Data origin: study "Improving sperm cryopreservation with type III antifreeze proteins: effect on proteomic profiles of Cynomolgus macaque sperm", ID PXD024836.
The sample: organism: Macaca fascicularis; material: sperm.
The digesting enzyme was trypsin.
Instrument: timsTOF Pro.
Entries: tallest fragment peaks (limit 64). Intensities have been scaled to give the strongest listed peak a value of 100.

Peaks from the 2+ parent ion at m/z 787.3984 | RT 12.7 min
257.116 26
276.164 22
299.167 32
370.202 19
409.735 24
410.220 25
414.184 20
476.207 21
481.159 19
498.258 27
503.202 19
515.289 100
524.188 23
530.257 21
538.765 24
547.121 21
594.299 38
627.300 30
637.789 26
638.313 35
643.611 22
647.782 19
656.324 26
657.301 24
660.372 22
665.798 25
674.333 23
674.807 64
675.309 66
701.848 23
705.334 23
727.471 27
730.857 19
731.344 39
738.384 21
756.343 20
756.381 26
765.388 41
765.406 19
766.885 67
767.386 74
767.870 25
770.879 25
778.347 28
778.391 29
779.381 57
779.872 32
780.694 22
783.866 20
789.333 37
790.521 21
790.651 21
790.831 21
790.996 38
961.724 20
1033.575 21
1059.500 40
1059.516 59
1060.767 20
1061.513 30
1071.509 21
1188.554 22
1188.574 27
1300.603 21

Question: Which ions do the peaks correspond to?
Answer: 276.164 y2 +TR, 515.289 y5 +PAA, 409.735 y7 2+ +FR, 538.765 y9 2+ +EE, 638.313 y11 2+ +AQ, 730.857 y13 2+ +NA, 299.167 b3 +INA, 370.202 b4 +A, 498.258 b5 +Q, 627.300 b6 +E, 756.343 b7 +E, 1059.516 b9 +FR, 530.257 b9 2+, 594.299 y10-NH3 2+, 778.391 precursor-H2O 2+

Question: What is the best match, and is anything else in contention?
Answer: INAAQEEFRPAATR
Conf.: 0.99
Close rivals: n/a

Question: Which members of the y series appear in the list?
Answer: y2, y5, y7, y9, y11 and y13.

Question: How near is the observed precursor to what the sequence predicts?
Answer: The m/z calculates to 787.4077, so the error is -11.8 ppm.

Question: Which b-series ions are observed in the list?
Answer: b3, b4, b5, b6, b7 and b9.

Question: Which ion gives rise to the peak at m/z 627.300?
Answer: The m/z 627.300 peak is b6, meaning the first 6 residues (INAAQE), charge 1+.